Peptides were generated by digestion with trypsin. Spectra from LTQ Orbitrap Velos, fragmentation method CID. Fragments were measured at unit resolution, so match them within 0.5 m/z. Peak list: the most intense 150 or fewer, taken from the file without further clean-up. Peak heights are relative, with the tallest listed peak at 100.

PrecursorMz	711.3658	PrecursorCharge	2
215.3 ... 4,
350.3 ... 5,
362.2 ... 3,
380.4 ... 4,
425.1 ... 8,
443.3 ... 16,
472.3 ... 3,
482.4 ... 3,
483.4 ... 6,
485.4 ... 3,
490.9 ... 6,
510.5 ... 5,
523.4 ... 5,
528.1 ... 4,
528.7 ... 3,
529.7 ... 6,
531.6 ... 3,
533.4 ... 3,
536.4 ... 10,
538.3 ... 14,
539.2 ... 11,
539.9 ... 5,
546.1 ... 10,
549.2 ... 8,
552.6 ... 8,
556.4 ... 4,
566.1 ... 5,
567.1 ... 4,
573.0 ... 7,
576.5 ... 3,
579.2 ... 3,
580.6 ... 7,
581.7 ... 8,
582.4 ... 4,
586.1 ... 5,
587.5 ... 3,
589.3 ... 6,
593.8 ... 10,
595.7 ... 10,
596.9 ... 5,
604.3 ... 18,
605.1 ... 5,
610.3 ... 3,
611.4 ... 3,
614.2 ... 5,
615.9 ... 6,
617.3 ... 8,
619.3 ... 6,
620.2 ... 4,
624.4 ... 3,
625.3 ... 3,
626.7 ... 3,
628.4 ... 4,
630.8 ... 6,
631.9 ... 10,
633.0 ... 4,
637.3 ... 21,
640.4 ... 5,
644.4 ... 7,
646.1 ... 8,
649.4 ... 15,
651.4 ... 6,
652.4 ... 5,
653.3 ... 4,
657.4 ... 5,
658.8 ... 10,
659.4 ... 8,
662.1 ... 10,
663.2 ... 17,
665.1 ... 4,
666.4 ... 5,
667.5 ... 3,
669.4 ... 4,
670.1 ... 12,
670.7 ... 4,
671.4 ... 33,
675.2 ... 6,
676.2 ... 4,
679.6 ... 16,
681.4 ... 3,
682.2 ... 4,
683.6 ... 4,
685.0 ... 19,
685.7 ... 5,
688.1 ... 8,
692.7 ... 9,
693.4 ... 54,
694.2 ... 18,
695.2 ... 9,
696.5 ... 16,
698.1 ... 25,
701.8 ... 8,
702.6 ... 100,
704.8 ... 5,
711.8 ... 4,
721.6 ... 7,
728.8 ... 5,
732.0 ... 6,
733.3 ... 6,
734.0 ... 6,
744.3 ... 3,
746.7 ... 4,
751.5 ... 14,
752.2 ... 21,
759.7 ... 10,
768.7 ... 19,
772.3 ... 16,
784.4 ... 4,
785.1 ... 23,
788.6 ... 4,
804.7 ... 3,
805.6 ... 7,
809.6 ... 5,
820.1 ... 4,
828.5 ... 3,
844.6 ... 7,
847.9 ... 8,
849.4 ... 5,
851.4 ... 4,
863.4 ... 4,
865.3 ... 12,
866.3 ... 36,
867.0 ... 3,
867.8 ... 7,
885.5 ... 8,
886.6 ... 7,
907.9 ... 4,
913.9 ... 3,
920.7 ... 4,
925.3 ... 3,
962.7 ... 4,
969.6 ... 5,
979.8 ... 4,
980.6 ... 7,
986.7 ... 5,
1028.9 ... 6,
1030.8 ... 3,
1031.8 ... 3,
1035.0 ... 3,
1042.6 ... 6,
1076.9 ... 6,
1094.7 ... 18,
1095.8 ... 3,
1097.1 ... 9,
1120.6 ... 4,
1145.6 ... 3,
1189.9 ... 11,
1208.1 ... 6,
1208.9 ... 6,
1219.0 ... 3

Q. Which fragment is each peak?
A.
y3 380.4
y4 536.4
y5 637.3
y6 751.5
y7 866.3
y9 1094.7
y10^2 604.3
b4 443.3
b5 556.4
b6 671.4
b9 1042.6
b11^2 646.1
b5-H2O 538.3
precursor-H2O^2 702.6
y9 M+1 1095.8

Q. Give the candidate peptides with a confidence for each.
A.
* TLLDIDNTRM[+15.9949]TL: 0.99

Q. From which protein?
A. Keratin, type I cytoskeletal 9 (KRT9, P35527), residues 225 to 236.

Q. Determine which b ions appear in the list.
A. b4, b5, b6, b9 and b11.

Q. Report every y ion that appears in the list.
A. y3, y4, y5, y6, y7, y9 and y10.